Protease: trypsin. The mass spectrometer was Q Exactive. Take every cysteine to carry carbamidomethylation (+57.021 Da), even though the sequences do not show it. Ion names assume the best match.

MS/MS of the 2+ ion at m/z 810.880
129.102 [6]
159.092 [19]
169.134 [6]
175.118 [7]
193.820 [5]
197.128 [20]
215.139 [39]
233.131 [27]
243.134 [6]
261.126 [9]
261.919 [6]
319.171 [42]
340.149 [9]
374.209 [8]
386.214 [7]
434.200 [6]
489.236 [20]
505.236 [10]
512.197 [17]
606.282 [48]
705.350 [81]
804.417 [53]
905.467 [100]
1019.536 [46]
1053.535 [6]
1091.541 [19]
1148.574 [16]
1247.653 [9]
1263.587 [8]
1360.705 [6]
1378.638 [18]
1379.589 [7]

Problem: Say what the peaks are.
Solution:
immonium W 159.092
y1+ 175.118
a2+ 215.139
b2+ 243.134
y3+ 319.171
b3-H2O+ 340.149
y4+ 434.200
y5+ 505.236
b5-H2O+ 512.197
y6+ 606.282
y7+ 705.350
y8+ 804.417
y9+ 905.467
y10+ 1091.541
y11+ 1148.574
y12+ 1263.587

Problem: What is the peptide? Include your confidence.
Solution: ELDDGWTVVTADGSR
Match confidence: very high
Alternative assignments: n/a

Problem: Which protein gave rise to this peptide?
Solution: Methionine aminopeptidase (map, A0A9R0U650), residues 220 to 234.

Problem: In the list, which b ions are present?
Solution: b2.